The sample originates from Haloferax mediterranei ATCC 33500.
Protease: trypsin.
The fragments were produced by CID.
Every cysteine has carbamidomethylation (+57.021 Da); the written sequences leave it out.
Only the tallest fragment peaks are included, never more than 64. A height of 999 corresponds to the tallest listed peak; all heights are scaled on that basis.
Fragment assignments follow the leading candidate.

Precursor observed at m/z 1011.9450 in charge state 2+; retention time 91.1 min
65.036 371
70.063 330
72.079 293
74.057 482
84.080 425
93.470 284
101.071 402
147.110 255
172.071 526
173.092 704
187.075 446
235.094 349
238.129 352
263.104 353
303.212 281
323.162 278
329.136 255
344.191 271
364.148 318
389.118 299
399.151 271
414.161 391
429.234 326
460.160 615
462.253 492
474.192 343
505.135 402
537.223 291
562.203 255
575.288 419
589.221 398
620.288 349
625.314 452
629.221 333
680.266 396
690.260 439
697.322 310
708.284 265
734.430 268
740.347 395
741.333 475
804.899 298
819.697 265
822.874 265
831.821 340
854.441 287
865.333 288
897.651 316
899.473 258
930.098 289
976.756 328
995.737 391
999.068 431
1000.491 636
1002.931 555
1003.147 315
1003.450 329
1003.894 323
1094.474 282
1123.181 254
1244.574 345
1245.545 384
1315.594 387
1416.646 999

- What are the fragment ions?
  147.110 → y1 +K
462.253 → y4 +VES
625.314 → y5 +Y
740.347 → y6 +D
1000.491 → y8 +FI
1244.574 → y10 +DE
1315.594 → y11 +A
1416.646 → y12 +T
173.092 → b2 +AT
460.160 → b5 +GDD
708.284 → b7 +FT
589.221 → b6-H2O
690.260 → b7-H2O
1002.931 → prec-H2O++
1003.450 → prec-NH3++
364.148 → int DFT
72.079 → Imm-V
84.080 → Imm-K-NH3

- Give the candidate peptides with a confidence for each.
  ATGDDFTADEFIDYVESK
ID confidence: very high